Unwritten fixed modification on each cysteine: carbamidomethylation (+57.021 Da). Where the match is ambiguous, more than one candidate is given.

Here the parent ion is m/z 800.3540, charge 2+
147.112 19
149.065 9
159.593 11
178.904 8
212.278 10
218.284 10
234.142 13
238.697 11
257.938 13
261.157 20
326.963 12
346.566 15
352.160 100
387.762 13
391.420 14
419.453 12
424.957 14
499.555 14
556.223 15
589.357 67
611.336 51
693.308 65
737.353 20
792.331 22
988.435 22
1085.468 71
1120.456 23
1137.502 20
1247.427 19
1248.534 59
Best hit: DVHYNSTVQASDNK, carrying a sodium ion in place of a proton (+21.982 Da) at an undetermined site
Est. probability: 40%
Alternative assignments: other, probability 60%
Neutral mass: 1598.693 Da
Marked peaks: {"147.112": "y1", "261.157": "y2", "352.160": "b3", "556.223": "y5", "693.308": "y12++", "1085.468": "y10", "1248.534": "y11"}

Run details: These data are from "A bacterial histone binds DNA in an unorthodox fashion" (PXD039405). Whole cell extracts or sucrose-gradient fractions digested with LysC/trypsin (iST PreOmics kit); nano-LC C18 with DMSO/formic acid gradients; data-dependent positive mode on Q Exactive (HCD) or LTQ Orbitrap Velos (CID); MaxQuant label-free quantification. Experimental condition: organism: Bdellovibrio bacteriovorus; material: cells; extract: whole cell extract; method: Q Exactive, HCD, 120 min gradient. The digest was prepared with trypsin. Precursor fragmentation: HCD.